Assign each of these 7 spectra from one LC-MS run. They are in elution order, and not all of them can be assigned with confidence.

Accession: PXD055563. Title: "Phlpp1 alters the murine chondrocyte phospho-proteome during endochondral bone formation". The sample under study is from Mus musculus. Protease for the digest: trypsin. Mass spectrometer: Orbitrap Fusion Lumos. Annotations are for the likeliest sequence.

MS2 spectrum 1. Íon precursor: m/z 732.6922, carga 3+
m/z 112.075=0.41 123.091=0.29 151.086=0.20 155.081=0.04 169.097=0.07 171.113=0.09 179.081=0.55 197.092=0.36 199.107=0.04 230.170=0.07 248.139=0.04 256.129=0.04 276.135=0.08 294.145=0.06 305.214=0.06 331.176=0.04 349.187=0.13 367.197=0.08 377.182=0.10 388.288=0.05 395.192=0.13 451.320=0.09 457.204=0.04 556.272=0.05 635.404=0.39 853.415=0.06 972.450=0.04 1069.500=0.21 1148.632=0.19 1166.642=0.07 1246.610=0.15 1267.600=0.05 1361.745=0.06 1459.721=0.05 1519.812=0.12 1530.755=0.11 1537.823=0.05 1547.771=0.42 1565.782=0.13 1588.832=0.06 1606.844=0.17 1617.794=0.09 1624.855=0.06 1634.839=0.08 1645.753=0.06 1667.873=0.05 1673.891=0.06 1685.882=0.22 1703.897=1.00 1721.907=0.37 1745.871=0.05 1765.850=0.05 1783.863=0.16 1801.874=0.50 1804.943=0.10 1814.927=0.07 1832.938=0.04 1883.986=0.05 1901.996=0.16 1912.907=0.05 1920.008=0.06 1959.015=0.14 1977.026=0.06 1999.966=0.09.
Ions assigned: y15-H3PO4 (1703.897) | b2-H2O (179.081) | y15 (1801.874) | a1 (112.075) | y3 (635.404) | b2 (197.092) | y9-H3PO4 (1148.632) | y14-H3PO4 (1606.844) | y17-H3PO4 (1901.996) | y15-H2O (1783.863) | y9 (1246.610) | y18-H3PO4 (1959.015) | b4 (395.192) | y13-H3PO4 (1519.812) | y16-H3PO4 (1804.943) | b4-H2O (377.182) | y17 (1999.966) | int. PT-CO (171.113) | y13 (1617.794) | y1 (451.320) | b3-H2O (276.135) | a4 (367.197) | a2 (169.097) | y11-H3PO4 (1361.745) | tag ion (305.214) | b3 (294.145) | int. PSGTNV (556.272) | y11 (1459.721) | int. GPT (256.129) | int. PT (199.107) | int. GP (155.081) | int. PSGTN (457.204)
Putative IDs: {"(+42.01)-PGPTPSGTNVGSSGRS(+79.97)PSK(+304.21)": "80%", "(+42.01)-PGPTPSGTNVGSS(+79.97)GRSPSK(+304.21)": "10%", "(+42.01)-PGPTPSGTNVGS(+79.97)SGRSPSK(+304.21)": "5%"}
Protein: Protein transport protein Sec61 subunit beta (Sec61b, Q9CQS8)

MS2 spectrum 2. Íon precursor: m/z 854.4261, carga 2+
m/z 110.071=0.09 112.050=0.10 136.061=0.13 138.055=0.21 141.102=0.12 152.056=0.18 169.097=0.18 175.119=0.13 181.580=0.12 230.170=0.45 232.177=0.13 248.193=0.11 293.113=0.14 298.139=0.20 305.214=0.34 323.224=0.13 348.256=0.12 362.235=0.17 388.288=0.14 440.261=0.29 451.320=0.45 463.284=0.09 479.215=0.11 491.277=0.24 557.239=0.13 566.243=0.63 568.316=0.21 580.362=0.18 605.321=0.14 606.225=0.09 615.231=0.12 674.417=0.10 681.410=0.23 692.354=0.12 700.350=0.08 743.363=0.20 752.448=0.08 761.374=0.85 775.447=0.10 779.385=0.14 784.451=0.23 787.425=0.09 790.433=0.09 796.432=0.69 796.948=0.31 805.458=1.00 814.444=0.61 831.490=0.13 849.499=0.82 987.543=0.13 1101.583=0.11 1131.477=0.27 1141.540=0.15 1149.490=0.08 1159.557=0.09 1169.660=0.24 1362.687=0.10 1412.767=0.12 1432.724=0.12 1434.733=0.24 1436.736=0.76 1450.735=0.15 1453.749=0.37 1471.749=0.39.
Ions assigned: b6-H3PO4 (761.374) | y5 (849.499) | y1 (451.320) | tag ion (305.214) | b2 (491.277) | y3 (681.410) | y2 (580.362) | b1 (362.235) | b4 (605.321) | y5-H2O (831.490) | b5 (692.354) | a2 (463.284) | b10-H3PO4 (1159.557) | y4 (752.448)
Putative IDs: {"(+304.21)-GEGGSS(+79.97)PATEK(+304.21)": "98%"}
Mods: a TMTpro tag on the N-terminus, phosphorylation on S6 and a TMTpro tag on K11 | Protein: Protein ITPRID2 (Itprid2, Q922B9)

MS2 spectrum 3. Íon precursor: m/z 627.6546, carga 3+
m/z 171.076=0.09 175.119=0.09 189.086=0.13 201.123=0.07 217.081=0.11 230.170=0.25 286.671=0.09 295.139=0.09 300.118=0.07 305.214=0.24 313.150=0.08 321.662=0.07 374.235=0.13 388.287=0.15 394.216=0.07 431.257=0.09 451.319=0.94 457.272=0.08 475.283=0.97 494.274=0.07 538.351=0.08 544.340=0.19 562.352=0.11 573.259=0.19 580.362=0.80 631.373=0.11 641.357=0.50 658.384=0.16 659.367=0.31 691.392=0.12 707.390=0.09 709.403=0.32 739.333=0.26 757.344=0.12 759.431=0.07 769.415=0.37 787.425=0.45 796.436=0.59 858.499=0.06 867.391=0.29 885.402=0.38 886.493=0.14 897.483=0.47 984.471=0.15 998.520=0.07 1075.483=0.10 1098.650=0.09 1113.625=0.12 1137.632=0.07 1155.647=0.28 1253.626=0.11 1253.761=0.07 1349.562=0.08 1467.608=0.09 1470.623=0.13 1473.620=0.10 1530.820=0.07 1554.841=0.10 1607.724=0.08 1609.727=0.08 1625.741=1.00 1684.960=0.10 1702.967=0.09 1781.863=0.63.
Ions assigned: b2-H3PO4 (475.283) | y1 (451.319) | y2 (580.362) | y4 (796.436) | y5 (897.483) | b5-H3PO4 (787.425) | b5 (885.402) | y3 (709.403) | b4-H3PO4 (659.367) | b5-H2O (867.391) | b4-H2O (739.333) | tag ion (305.214) | b2 (573.259) | b6 (984.471) | b6-H3PO4 (886.493) | int. TS (189.086) | y3-H2O (691.392) | b4 (757.344) | y2-H2O (562.352) | int. SE (217.081) | int. TS-H2O (171.076) | int. PSQ-H2O (295.139) | int. PSQ (313.150) | int. VT (201.123)
Putative IDs: {"(+304.21)-S(+79.97)TPSQVTSEEK(+304.21)": "70%", "(+304.21)-ST(+79.97)PSQVTSEEK(+304.21)": "30%"}
Protein: Microtubule-associated protein 1A (Map1a, Q9QYR6)

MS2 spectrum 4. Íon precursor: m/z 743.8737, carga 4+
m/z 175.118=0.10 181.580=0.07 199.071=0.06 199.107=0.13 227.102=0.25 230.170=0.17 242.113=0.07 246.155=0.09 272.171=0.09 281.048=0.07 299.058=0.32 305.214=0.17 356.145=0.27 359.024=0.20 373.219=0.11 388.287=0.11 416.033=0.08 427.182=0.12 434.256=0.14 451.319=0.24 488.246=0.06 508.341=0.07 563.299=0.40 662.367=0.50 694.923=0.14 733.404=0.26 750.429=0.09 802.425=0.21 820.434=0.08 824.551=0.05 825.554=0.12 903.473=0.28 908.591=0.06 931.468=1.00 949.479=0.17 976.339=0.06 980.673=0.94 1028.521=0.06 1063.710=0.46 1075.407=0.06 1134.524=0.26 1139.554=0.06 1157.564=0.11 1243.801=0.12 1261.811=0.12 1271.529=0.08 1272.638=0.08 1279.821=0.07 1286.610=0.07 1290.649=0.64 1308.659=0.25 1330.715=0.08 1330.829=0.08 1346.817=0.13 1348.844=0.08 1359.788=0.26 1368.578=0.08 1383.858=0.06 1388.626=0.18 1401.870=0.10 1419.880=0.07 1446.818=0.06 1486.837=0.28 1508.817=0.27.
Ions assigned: b6-H2O (931.468) | y3 (980.673) | b3 (662.367) | y4-H3PO4 (1063.710) | b2 (563.299) | int. EPE (356.145) | y6 (1359.788) | b4 (733.404) | int. EP (227.102) | y1 (451.319) | b5-H2O (802.425) | b6 (949.479) | tag ion (305.214) | b1 (434.256) | int. PT (199.107) | y6-H3PO4 (1261.811) | int. PEEA (427.182) | b8-H2O (1157.564) | y8-H3PO4++ (750.429) | b5 (820.434) | b9-H2O (1286.610) | b7-H2O (1028.521)
Putative IDs: {"(+304.21)-EEVASEPEEAAS(+79.97)PTT(+79.97)PK(+304.21)K(+304.21)": "85%", "(+304.21)-EEVAS(+79.97)EPEEAASPTT(+79.97)PK(+304.21)K(+304.21)": "5%"}
Mods: a TMTpro tag on the N-terminus, phosphorylation on S12, phosphorylation on T15, a TMTpro tag on K17 and a TMTpro tag on K18 | Protein: Nucleolar protein 56 (Nop56, Q9D6Z1)

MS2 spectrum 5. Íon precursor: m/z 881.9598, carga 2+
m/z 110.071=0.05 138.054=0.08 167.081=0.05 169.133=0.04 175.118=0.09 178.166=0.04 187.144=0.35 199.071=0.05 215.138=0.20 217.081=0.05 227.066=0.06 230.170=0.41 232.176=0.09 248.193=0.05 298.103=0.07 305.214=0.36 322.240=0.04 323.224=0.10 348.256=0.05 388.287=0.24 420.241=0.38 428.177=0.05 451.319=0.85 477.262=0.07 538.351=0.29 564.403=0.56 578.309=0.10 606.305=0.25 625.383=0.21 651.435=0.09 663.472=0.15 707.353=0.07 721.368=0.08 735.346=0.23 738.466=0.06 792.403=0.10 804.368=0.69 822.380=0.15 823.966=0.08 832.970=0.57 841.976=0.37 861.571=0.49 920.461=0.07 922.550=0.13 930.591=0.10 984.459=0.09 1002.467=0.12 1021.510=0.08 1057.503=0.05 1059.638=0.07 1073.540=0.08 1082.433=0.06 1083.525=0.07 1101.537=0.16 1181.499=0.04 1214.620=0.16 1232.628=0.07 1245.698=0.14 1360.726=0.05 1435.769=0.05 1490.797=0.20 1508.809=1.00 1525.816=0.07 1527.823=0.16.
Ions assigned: y1 (451.319) | b5-H3PO4 (804.368) | p-H3PO4++ (832.970) | y2 (564.403) | y5 (861.571) | b1 (420.241) | tag ion (305.214) | b3 (606.305) | b4 (735.346) | b9-H3PO4 (1214.620) | b8-H3PO4 (1101.537) | y3 (663.472) | y9-H3PO4 (1245.698) | b7-H3PO4 (1002.467) | a3 (578.309) | y6-H3PO4 (930.591) | a4 (707.353) | b2 (477.262) | y7-H3PO4 (1059.638) | b7-H2O (1082.433) | b8-H2O (1181.499)
Putative IDs: {"(+304.21)-DGEES(+79.97)PTVLK(+304.21)": "99%"}
Mods: a TMTpro tag on the N-terminus, phosphorylation on S5 and a TMTpro tag on K10 | Protein: Organic cation/carnitine transporter 2 (Slc22a5, Q9Z0E8)

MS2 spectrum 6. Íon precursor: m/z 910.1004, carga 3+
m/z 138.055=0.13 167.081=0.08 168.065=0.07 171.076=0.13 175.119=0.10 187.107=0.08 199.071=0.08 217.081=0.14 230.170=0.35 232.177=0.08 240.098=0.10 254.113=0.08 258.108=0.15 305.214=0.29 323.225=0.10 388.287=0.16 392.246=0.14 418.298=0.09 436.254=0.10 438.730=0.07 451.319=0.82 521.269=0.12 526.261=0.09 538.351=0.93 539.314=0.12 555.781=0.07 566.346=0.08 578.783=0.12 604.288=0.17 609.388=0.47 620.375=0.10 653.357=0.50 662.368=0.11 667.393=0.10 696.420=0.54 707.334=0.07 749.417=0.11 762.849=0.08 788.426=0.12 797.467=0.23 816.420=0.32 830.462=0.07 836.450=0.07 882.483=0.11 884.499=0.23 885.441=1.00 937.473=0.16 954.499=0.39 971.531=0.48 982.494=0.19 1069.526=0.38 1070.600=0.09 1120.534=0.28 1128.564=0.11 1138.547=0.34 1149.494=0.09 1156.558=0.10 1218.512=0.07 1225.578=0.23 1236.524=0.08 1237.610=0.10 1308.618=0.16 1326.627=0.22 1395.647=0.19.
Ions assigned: b5-H3PO4 (885.441) | y2 (538.351) | y1 (451.319) | y4 (696.420) | b3 (653.357) | y7 (971.531) | y3 (609.388) | y7-NH3 (954.499) | b7-H3PO4 (1069.526) | b4 (816.420) | tag ion (305.214) | y6 (884.499) | y5 (797.467) | b6-H3PO4 (982.494) | b1 (392.246) | int. SE (217.081) | b2 (539.314) | a4 (788.426) | b8-H3PO4 (1156.558) | y8 (1070.600) | b7-H2O (1149.494) | int. SE-H2O (199.071) | int. VS (187.107) | b8-H2O (1236.524)
Putative IDs: {"(+304.21)-SFNYS(+79.97)PSSSTSEVSSTSASK(+304.21)": "98%"}
Mods: a TMTpro tag on the N-terminus, phosphorylation on S5 and a TMTpro tag on K20 | Protein: Regulation of nuclear pre-mRNA domain-containing protein 2 (Rprd2, Q6NXI6)

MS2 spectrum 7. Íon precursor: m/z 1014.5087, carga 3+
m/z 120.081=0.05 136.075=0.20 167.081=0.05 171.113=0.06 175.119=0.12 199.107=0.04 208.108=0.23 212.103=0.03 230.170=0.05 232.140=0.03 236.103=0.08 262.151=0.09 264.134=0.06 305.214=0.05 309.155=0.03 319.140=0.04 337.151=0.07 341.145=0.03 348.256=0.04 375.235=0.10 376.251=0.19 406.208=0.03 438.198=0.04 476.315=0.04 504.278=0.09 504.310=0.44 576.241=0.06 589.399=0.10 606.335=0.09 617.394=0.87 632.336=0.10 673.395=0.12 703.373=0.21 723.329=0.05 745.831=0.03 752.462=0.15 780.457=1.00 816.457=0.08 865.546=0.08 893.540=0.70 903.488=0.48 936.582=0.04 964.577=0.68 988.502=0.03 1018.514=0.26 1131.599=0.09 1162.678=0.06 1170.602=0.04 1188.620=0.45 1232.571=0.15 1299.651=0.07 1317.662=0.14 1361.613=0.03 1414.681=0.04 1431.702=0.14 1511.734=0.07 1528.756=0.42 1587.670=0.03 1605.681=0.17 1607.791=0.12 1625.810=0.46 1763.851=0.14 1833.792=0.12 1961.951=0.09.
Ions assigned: b4 (780.457) | b3 (617.394) | b5 (893.540) | b6 (964.577) | y8 (903.488) | y15 (1625.810) | y11 (1188.620) | b2 (504.310) | y14 (1528.756) | y9 (1018.514) | y6 (703.373) | immonium Y (136.075) | b1 (376.251) | a4 (752.462) | y13 (1431.702) | y12 (1317.662) | y1 (175.119) | y15-H2O (1607.791) | y5 (632.336) | y3 (375.235) | a3 (589.399) | y4 (504.278) | y10 (1131.599) | y2 (262.151) | y7 (816.457) | a5 (865.546) | y14-NH3 (1511.734) | y12-H2O (1299.651) | int. GL (171.113) | b8 (1162.678) | tag ion (305.214) | int. PPNE (438.198) | int. PT (199.107) | a2 (476.315) | a1 (348.256) | a6 (936.582) | y13-NH3 (1414.681) | y11-H2O (1170.602) | int. PNE (341.145) | int. PPN (309.155) | int. PN (212.103)
Putative IDs: {"(+304.21)-AQLYLAPTSS(+79.97)PPNEGLDSLAQELSR": "85%", "(+304.21)-AQLYLAPTS(+79.97)SPPNEGLDSLAQELSR": "15%"}
Mods: a TMTpro tag on the N-terminus and phosphorylation on S10 | Protein: Centrobin (Cntrob, Q8CB62)